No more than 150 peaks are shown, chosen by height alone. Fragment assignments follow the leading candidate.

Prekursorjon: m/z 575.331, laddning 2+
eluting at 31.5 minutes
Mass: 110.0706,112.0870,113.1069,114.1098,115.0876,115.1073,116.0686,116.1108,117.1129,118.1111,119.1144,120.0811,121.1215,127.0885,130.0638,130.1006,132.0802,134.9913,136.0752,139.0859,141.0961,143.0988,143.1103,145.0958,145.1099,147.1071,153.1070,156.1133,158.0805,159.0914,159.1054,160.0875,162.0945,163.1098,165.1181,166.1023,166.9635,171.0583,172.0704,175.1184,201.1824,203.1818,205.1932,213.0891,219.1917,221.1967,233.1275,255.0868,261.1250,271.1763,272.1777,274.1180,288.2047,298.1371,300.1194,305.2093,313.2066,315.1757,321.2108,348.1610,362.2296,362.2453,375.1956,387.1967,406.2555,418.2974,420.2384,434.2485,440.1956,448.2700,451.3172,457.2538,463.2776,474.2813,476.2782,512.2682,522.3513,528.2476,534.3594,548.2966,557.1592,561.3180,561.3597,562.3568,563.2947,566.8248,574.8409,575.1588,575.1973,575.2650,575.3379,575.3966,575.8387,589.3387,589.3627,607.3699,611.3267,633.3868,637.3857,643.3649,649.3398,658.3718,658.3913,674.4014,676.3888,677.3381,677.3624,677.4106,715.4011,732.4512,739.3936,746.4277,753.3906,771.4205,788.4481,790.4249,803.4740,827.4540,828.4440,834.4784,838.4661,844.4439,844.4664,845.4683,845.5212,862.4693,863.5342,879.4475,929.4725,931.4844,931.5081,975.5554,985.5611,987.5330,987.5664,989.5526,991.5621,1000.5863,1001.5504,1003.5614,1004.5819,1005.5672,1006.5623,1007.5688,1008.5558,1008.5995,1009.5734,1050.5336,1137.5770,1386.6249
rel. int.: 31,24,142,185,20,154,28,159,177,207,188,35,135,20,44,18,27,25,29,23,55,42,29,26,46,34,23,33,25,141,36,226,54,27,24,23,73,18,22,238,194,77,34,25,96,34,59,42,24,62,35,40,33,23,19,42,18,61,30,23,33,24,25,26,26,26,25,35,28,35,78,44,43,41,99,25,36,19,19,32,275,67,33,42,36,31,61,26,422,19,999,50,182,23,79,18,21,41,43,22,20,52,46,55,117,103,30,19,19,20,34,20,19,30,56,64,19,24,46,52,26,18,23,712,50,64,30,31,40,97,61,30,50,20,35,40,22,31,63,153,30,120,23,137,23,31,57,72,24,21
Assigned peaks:
112.0870,R-NH3 immonium
113.1069,tag reporter
114.1098,tag reporter
115.1073,tag reporter
116.1108,tag reporter
117.1129,tag reporter
118.1111,tag reporter
119.1144,tag reporter
121.1215,tag reporter
159.0914,W immonium
175.1184,y1
271.1763,y2-NH3
288.2047,y2
362.2296,b1
457.2538,y3-NH3
474.2813,y3
476.2782,b2
561.3180,y4
561.3597,a3
566.8248,prec-NH3^2
575.3379,prec^2
575.8387,prec^2 13C
589.3627,b3
658.3913,b4-H2O
674.4014,y5
676.3888,b4
771.4205,y6-NH3
788.4481,y6
834.4784,a5
844.4664,b5-H2O
862.4693,b5
975.5554,b6
Interpretation: [iTRAQ8plex]-GNLSWLR [0.90]
Mods: an iTRAQ 8-plex tag on the N-terminus
Elemental formula: C45[13C]7H84N15[15N]O13
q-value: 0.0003
Neutral mass: 1148.647 Da
Order not fixed by the main ion series: none
Probably co-isolated: [iTRAQ8plex]-EENLIPYSPDVQVHAER (4+), giving b2 563.2947, y5 611.3267, b3 677.3381, b4 790.4249, y9 1050.5336

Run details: Sample organism: Mus musculus. Experimental condition: material: cultured fibroblast cells; time: 24 h treatment; medium: DMEM with 10% fetal bovine serum; mixed in run: normal NIH-3T3 and Ras-transformed NIH-3T3 cells treated with vehicle (DMSO), geldanamycin, PU-H71 or pochoxime A. Digestion enzyme: trypsin. Run on TripleTOF 5600.